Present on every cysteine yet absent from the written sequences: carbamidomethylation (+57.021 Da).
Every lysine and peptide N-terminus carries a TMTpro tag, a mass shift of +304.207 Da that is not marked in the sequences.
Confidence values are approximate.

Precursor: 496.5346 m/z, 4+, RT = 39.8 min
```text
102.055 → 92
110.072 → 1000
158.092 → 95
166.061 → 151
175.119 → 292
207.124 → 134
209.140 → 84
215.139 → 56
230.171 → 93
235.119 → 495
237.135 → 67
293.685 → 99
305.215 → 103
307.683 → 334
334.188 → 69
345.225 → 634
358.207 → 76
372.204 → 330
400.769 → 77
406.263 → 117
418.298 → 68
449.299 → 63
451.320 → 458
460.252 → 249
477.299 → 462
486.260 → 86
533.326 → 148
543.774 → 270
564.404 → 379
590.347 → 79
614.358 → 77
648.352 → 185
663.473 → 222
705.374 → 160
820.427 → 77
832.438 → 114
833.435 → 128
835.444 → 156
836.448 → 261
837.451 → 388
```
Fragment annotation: 451.320 -> y1, 564.404 -> y2, 663.473 -> y3, 400.769 -> y4 2+, 449.299 -> y5 2+, 406.263 -> b1, 477.299 -> b2, 614.358 -> b3, 307.683 -> b3 2+, 372.204 -> b4 2+, 486.260 -> b6 2+, 543.774 -> b7 2+, 207.124 -> int. PH-CO, 209.140 -> int. HV-CO, 235.119 -> int. PH, 237.135 -> int. HV, 334.188 -> int. PHV, 102.055 -> immonium E, 110.072 -> immonium H, 305.215 -> cleaved tag
Candidate: TAHEIDDPHVIK [near certain, 99%]
Molecular formula: C76[13C]14H145N19[15N]4O26; Bonds covered: 10 of 11; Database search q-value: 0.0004; Precursor neutral mass: 1982.109 Da

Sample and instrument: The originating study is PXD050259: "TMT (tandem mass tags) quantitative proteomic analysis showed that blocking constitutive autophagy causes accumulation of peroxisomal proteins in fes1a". The sample analysed here came from Arabidopsis thaliana. Conditions of this sample: material: seedlings; medium: MS solid medium. Proteins were proteolysed with trypsin. Acquired on Q Exactive HF with HCD.